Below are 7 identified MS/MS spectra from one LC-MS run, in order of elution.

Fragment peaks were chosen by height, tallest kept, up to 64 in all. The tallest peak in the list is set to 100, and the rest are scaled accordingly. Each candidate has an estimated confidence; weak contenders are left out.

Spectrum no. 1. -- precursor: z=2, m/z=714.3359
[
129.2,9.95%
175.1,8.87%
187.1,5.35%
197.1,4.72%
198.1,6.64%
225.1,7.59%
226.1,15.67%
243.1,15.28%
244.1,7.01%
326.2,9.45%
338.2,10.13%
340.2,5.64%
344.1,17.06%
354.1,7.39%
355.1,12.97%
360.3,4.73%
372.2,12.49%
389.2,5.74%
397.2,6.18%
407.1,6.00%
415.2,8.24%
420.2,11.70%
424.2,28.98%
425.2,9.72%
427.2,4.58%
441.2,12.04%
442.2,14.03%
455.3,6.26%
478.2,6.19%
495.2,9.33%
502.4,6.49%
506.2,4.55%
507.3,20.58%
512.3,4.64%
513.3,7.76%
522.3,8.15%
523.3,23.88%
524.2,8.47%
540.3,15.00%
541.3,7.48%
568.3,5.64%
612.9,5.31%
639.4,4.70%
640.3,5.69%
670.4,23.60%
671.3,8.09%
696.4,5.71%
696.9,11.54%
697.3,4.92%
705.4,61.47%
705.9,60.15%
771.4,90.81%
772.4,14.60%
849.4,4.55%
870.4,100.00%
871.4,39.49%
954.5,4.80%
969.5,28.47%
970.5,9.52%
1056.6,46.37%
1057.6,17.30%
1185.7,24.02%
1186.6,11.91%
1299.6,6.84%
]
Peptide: QNESVVTYSGGMR 99%
Order not fixed by the main ion series: G10-M12
Peak identities:
[
129.2,9.95% none
175.1,8.87% y1
187.1,5.35% none
197.1,4.72% none
198.1,6.64% none
225.1,7.59% b2-H2O
226.1,15.67% b2-NH3
243.1,15.28% b2
244.1,7.01% none
326.2,9.45% none
338.2,10.13% none
340.2,5.64% none
344.1,17.06% a3
354.1,7.39% b3-H2O
355.1,12.97% b3-NH3
360.3,4.73% none
372.2,12.49% b3
389.2,5.74% none
397.2,6.18% none
407.1,6.00% none
415.2,8.24% none
420.2,11.70% y4
424.2,28.98% none
425.2,9.72% none
427.2,4.58% none
441.2,12.04% b4-H2O
442.2,14.03% b4-NH3
455.3,6.26% none
478.2,6.19% none
495.2,9.33% none
502.4,6.49% none
506.2,4.55% none
507.3,20.58% y5
512.3,4.64% none
513.3,7.76% none
522.3,8.15% none
523.3,23.88% none
524.2,8.47% none
540.3,15.00% b5-H2O
541.3,7.48% none
568.3,5.64% none
612.9,5.31% none
639.4,4.70% b6-H2O
640.3,5.69% b6-NH3
670.4,23.60% y6
671.3,8.09% y6 M+1
696.4,5.71% none
696.9,11.54% none
697.3,4.92% none
705.4,61.47% precursor-H2O++
705.9,60.15% none
771.4,90.81% y7
772.4,14.60% y7 M+1
849.4,4.55% none
870.4,100.00% y8
871.4,39.49% y8 M+1
954.5,4.80% none
969.5,28.47% y9
970.5,9.52% y9 M+1
1056.6,46.37% y10
1057.6,17.30% y10 M+1
1185.7,24.02% y11
1186.6,11.91% y11 M+1
1299.6,6.84% y12
]

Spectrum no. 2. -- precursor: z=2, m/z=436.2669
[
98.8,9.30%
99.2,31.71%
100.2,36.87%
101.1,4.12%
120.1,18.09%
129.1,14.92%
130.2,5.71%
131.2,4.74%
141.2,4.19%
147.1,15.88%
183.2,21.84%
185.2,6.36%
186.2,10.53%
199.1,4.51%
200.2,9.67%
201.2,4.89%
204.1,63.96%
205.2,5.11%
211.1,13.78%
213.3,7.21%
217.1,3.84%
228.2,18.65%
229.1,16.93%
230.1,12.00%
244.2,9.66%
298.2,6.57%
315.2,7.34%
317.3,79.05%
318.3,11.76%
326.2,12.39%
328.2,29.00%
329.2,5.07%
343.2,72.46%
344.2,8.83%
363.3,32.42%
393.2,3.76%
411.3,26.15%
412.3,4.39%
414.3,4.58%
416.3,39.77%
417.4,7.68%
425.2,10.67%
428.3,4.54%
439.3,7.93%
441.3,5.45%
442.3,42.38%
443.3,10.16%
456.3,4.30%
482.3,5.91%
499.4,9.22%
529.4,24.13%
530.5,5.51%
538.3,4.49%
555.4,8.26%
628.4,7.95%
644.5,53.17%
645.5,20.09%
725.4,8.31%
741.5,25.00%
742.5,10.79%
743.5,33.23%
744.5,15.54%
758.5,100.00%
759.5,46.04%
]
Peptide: INDLVIGK 99%
Order not fixed by the main ion series: none
Peak identities:
[
98.8,9.30% none
99.2,31.71% none
100.2,36.87% none
101.1,4.12% none
120.1,18.09% none
129.1,14.92% y1-H2O
130.2,5.71% none
131.2,4.74% none
141.2,4.19% none
147.1,15.88% y1
183.2,21.84% none
185.2,6.36% none
186.2,10.53% y2-H2O
199.1,4.51% none
200.2,9.67% a2
201.2,4.89% none
204.1,63.96% y2
205.2,5.11% none
211.1,13.78% b2-NH3
213.3,7.21% none
217.1,3.84% none
228.2,18.65% b2
229.1,16.93% none
230.1,12.00% none
244.2,9.66% none
298.2,6.57% none
315.2,7.34% a3
317.3,79.05% y3
318.3,11.76% none
326.2,12.39% b3-NH3
328.2,29.00% none
329.2,5.07% none
343.2,72.46% b3
344.2,8.83% none
363.3,32.42% none
393.2,3.76% none
411.3,26.15% none
412.3,4.39% none
414.3,4.58% none
416.3,39.77% y4
417.4,7.68% y4 M+1
425.2,10.67% none
428.3,4.54% none
439.3,7.93% b4-NH3
441.3,5.45% none
442.3,42.38% none
443.3,10.16% none
456.3,4.30% b4
482.3,5.91% none
499.4,9.22% none
529.4,24.13% y5
530.5,5.51% y5 M+1
538.3,4.49% b5-NH3
555.4,8.26% b5
628.4,7.95% none
644.5,53.17% y6
645.5,20.09% y6 M+1
725.4,8.31% b7
741.5,25.00% y7-NH3
742.5,10.79% y7-NH3 M+1
743.5,33.23% none
744.5,15.54% none
758.5,100.00% y7
759.5,46.04% y7 M+1
]

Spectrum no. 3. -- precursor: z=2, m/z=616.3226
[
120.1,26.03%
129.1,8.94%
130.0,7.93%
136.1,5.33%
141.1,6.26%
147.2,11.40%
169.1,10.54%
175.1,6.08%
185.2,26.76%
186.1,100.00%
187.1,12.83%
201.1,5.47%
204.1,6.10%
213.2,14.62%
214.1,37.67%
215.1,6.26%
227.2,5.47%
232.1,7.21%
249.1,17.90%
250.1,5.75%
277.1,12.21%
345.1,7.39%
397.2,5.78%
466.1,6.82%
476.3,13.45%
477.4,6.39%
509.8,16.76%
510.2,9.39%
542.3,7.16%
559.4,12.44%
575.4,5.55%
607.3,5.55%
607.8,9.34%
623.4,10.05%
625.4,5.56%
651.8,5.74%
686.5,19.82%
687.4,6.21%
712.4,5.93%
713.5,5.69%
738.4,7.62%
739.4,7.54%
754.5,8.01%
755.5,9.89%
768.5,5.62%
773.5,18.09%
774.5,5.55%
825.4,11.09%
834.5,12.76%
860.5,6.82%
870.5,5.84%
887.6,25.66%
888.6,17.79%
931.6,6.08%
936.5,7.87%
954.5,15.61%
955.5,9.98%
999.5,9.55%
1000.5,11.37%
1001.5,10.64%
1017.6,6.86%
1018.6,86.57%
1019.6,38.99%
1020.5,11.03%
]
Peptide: NVMNSPITIDK 99%
Order not fixed by the main ion series: P6-I7, T8-D10
Peak identities:
[
120.1,26.03% none
129.1,8.94% y1-H2O
130.0,7.93% none
136.1,5.33% none
141.1,6.26% none
147.2,11.40% y1
169.1,10.54% none
175.1,6.08% none
185.2,26.76% none
186.1,100.00% a2
187.1,12.83% none
201.1,5.47% none
204.1,6.10% none
213.2,14.62% none
214.1,37.67% b2
215.1,6.26% none
227.2,5.47% none
232.1,7.21% none
249.1,17.90% none
250.1,5.75% none
277.1,12.21% none
345.1,7.39% b3
397.2,5.78% none
466.1,6.82% none
476.3,13.45% y4
477.4,6.39% none
509.8,16.76% y9++
510.2,9.39% none
542.3,7.16% none
559.4,12.44% y10++
575.4,5.55% none
607.3,5.55% precursor-H2O++
607.8,9.34% none
623.4,10.05% none
625.4,5.56% b6-H2O
651.8,5.74% none
686.5,19.82% y6
687.4,6.21% y6 M+1
712.4,5.93% none
713.5,5.69% none
738.4,7.62% b7-H2O
739.4,7.54% none
754.5,8.01% none
755.5,9.89% y7-H2O
768.5,5.62% none
773.5,18.09% y7
774.5,5.55% y7 M+1
825.4,11.09% none
834.5,12.76% none
860.5,6.82% none
870.5,5.84% y8-NH3
887.6,25.66% y8
888.6,17.79% y8 M+1
931.6,6.08% none
936.5,7.87% none
954.5,15.61% none
955.5,9.98% none
999.5,9.55% none
1000.5,11.37% y9-H2O
1001.5,10.64% none
1017.6,6.86% none
1018.6,86.57% y9
1019.6,38.99% y9 M+1
1020.5,11.03% none
]

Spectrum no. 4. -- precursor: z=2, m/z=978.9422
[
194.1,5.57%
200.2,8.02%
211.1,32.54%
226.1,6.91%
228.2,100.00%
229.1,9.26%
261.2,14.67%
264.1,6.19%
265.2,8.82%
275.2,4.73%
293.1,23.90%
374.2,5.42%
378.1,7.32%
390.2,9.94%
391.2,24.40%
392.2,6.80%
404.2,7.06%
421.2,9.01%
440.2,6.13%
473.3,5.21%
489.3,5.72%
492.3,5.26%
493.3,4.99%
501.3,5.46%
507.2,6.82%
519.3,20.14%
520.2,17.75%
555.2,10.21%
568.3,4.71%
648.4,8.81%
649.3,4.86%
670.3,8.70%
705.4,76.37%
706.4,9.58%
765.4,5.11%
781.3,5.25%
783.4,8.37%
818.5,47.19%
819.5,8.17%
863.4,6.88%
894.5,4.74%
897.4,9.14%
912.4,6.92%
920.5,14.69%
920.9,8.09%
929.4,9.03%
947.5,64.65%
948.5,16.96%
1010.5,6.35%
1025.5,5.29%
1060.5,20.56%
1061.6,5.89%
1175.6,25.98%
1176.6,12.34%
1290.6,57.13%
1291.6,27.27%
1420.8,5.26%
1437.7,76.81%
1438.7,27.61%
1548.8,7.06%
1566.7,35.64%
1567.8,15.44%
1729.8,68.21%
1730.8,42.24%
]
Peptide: VQYEFDDIELGEEENK 99%
Order not fixed by the main ion series: V1-Q2, N15-K16
Peak identities:
[
194.1,5.57% none
200.2,8.02% a2
211.1,32.54% b2-NH3
226.1,6.91% none
228.2,100.00% b2
229.1,9.26% none
261.2,14.67% y2
264.1,6.19% none
265.2,8.82% none
275.2,4.73% none
293.1,23.90% none
374.2,5.42% b3-NH3
378.1,7.32% none
390.2,9.94% y3
391.2,24.40% b3
392.2,6.80% b3 M+1
404.2,7.06% none
421.2,9.01% none
440.2,6.13% none
473.3,5.21% none
489.3,5.72% none
492.3,5.26% a4
493.3,4.99% none
501.3,5.46% y4-H2O
507.2,6.82% none
519.3,20.14% y4
520.2,17.75% b4
555.2,10.21% none
568.3,4.71% none
648.4,8.81% y5
649.3,4.86% none
670.3,8.70% none
705.4,76.37% y6
706.4,9.58% y6 M+1
765.4,5.11% b6-NH3
781.3,5.25% none
783.4,8.37% none
818.5,47.19% y7
819.5,8.17% y7 M+1
863.4,6.88% none
894.5,4.74% none
897.4,9.14% b7
912.4,6.92% none
920.5,14.69% y15-H2O++
920.9,8.09% none
929.4,9.03% y8-H2O or y15++
947.5,64.65% y8
948.5,16.96% y8 M+1
1010.5,6.35% b8
1025.5,5.29% none
1060.5,20.56% y9
1061.6,5.89% y9 M+1
1175.6,25.98% y10
1176.6,12.34% y10 M+1
1290.6,57.13% y11
1291.6,27.27% none
1420.8,5.26% none
1437.7,76.81% y12
1438.7,27.61% none
1548.8,7.06% y13-H2O
1566.7,35.64% y13
1567.8,15.44% none
1729.8,68.21% y14
1730.8,42.24% y14 M+1
]

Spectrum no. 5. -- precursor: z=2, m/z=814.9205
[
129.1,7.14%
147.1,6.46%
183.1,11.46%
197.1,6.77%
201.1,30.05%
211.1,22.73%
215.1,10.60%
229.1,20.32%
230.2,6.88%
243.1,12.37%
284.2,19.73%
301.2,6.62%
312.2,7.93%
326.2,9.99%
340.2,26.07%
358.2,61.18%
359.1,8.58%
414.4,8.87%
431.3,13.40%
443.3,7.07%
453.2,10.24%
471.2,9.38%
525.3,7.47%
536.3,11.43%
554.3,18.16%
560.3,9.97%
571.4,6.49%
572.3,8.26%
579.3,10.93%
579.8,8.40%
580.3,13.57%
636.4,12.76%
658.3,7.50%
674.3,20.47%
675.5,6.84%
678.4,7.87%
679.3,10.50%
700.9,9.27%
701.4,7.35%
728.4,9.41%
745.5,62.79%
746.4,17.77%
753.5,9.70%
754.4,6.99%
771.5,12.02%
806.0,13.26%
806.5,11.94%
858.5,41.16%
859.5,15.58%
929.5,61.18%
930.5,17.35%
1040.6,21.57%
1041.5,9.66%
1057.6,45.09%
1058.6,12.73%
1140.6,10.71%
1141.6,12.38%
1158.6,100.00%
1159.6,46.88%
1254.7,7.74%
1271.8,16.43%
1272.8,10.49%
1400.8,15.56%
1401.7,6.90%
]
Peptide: EVEITQAIANEFHK 99%
Order not fixed by the main ion series: E1-V2
Peak identities:
[
129.1,7.14% y1-H2O
147.1,6.46% y1
183.1,11.46% none
197.1,6.77% none
201.1,30.05% a2
211.1,22.73% b2-H2O
215.1,10.60% none
229.1,20.32% b2
230.2,6.88% none
243.1,12.37% none
284.2,19.73% y2
301.2,6.62% none
312.2,7.93% none
326.2,9.99% none
340.2,26.07% b3-H2O
358.2,61.18% b3
359.1,8.58% b3 M+1
414.4,8.87% none
431.3,13.40% y3
443.3,7.07% a4
453.2,10.24% b4-H2O
471.2,9.38% b4
525.3,7.47% none
536.3,11.43% none
554.3,18.16% b5-H2O
560.3,9.97% y4
571.4,6.49% none
572.3,8.26% b5
579.3,10.93% none
579.8,8.40% y10++
580.3,13.57% none
636.4,12.76% y11++
658.3,7.50% none
674.3,20.47% y5
675.5,6.84% y5 M+1
678.4,7.87% none
679.3,10.50% none
700.9,9.27% y12++
701.4,7.35% none
728.4,9.41% y6-NH3
745.5,62.79% y6
746.4,17.77% y6 M+1
753.5,9.70% b7-H2O
754.4,6.99% none
771.5,12.02% b7
806.0,13.26% precursor-H2O++
806.5,11.94% none
858.5,41.16% y7
859.5,15.58% y7 M+1
929.5,61.18% y8
930.5,17.35% y8 M+1
1040.6,21.57% y9-NH3
1041.5,9.66% y9-NH3 M+1
1057.6,45.09% y9
1058.6,12.73% y9 M+1
1140.6,10.71% y10-H2O
1141.6,12.38% y10-NH3
1158.6,100.00% y10
1159.6,46.88% y10 M+1
1254.7,7.74% y11-NH3
1271.8,16.43% y11
1272.8,10.49% y11 M+1
1400.8,15.56% y12
1401.7,6.90% y12 M+1
]

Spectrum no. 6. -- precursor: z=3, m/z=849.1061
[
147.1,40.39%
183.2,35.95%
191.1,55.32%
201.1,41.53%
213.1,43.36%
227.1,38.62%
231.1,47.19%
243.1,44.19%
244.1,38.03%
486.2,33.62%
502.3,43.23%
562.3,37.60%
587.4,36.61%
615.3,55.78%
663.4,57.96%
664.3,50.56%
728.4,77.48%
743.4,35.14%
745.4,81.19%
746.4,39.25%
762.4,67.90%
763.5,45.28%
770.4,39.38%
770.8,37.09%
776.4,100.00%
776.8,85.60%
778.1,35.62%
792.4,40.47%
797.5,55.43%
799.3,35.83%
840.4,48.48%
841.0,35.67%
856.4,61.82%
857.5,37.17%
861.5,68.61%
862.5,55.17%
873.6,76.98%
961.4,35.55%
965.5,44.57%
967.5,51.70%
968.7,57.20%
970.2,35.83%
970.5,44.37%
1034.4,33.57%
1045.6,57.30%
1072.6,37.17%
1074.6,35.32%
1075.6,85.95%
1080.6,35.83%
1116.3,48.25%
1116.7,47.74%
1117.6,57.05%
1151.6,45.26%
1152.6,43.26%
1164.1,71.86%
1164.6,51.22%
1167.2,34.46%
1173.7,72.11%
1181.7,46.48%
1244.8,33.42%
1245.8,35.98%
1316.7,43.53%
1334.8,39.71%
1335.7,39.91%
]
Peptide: KAFPDC(cam)ELIAGNIATAQGAEDLIK 90%
Order not fixed by the main ion series: K1-A2, F3-L8, A10-N12, T15-A16, G18-I23
Peak identities:
[
147.1,40.39% y1
183.2,35.95% none
191.1,55.32% none
201.1,41.53% none
213.1,43.36% none
227.1,38.62% none
231.1,47.19% none
243.1,44.19% none
244.1,38.03% none
486.2,33.62% none
502.3,43.23% none
562.3,37.60% none
587.4,36.61% none
615.3,55.78% y12++
663.4,57.96% none
664.3,50.56% none
728.4,77.48% none
743.4,35.14% none
745.4,81.19% y7
746.4,39.25% y7 M+1
762.4,67.90% none
763.5,45.28% none
770.4,39.38% none
770.8,37.09% none
776.4,100.00% none
776.8,85.60% none
778.1,35.62% none
792.4,40.47% none
797.5,55.43% none
799.3,35.83% none
840.4,48.48% none
841.0,35.67% none
856.4,61.82% none
857.5,37.17% none
861.5,68.61% none
862.5,55.17% none
873.6,76.98% y8
961.4,35.55% b8
965.5,44.57% none
967.5,51.70% none
968.7,57.20% none
970.2,35.83% none
970.5,44.37% none
1034.4,33.57% none
1045.6,57.30% y10
1072.6,37.17% none
1074.6,35.32% b9
1075.6,85.95% none
1080.6,35.83% none
1116.3,48.25% none
1116.7,47.74% y11
1117.6,57.05% none
1151.6,45.26% none
1152.6,43.26% none
1164.1,71.86% none
1164.6,51.22% none
1167.2,34.46% none
1173.7,72.11% y22++
1181.7,46.48% none
1244.8,33.42% none
1245.8,35.98% none
1316.7,43.53% b12
1334.8,39.71% none
1335.7,39.91% none
]

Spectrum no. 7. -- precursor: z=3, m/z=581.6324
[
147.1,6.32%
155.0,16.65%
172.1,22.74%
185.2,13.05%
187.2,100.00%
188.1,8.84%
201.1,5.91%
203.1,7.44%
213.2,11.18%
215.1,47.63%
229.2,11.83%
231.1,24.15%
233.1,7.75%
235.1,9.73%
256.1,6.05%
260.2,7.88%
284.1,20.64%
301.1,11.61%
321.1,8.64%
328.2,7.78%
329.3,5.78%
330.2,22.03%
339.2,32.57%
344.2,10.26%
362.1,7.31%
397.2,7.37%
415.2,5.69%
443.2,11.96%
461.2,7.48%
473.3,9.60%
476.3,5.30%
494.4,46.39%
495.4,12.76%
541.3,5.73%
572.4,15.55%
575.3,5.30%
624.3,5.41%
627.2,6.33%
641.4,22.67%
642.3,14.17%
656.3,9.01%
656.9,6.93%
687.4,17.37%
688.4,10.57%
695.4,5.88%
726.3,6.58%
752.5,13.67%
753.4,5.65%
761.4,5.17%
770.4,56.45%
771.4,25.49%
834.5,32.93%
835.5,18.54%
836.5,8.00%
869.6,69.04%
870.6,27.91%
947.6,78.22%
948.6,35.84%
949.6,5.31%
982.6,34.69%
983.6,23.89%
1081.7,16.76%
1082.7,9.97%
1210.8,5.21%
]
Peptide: GNEMTEVLVEFPHLK 99%
Order not fixed by the main ion series: G1-N2
Peak identities:
[
147.1,6.32% y1
155.0,16.65% b2-NH3
172.1,22.74% b2
185.2,13.05% none
187.2,100.00% none
188.1,8.84% none
201.1,5.91% none
203.1,7.44% none
213.2,11.18% none
215.1,47.63% none
229.2,11.83% none
231.1,24.15% none
233.1,7.75% none
235.1,9.73% none
256.1,6.05% none
260.2,7.88% y2
284.1,20.64% b3-NH3
301.1,11.61% b3
321.1,8.64% y5++
328.2,7.78% y8+++
329.3,5.78% none
330.2,22.03% none
339.2,32.57% none
344.2,10.26% none
362.1,7.31% none
397.2,7.37% y3
415.2,5.69% b4-NH3
443.2,11.96% none
461.2,7.48% none
473.3,9.60% none
476.3,5.30% y4-H2O
494.4,46.39% y4
495.4,12.76% y4 M+1
541.3,5.73% y9++
572.4,15.55% none
575.3,5.30% none
624.3,5.41% y5-NH3
627.2,6.33% none
641.4,22.67% y5
642.3,14.17% none
656.3,9.01% y11++
656.9,6.93% none
687.4,17.37% none
688.4,10.57% none
695.4,5.88% none
726.3,6.58% none
752.5,13.67% y6-H2O
753.4,5.65% y6-H2O M+1
761.4,5.17% b7
770.4,56.45% y6
771.4,25.49% y6 M+1
834.5,32.93% y14-H2O++
835.5,18.54% none
836.5,8.00% none
869.6,69.04% y7
870.6,27.91% y7 M+1
947.6,78.22% none
948.6,35.84% none
949.6,5.31% none
982.6,34.69% y8
983.6,23.89% y8 M+1
1081.7,16.76% y9
1082.7,9.97% y9 M+1
1210.8,5.21% y10
]

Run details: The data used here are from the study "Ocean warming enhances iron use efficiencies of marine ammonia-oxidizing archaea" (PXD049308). The sample was obtained from Nitrosopumilus maritimus SCM1. The study asks how growth temperature and iron availability interact to shape iron requirements and iron use efficiency in the marine ammonia-oxidizing archaeon Nitrosopumilus maritimus SCM1. Cultures were grown at 23, 27 and 32 °C under low-iron (250 nM) and high-iron (1.25 µM) conditions, and whole-cell proteomes were compared. Sample details: strain: SCM1; material: whole cells; medium: trace metal clean medium with 1 mM ammonia. The proteins were cleaved with trypsin. The measurements were made on Orbitrap Fusion. Fragment tolerance: 0.5 m/z.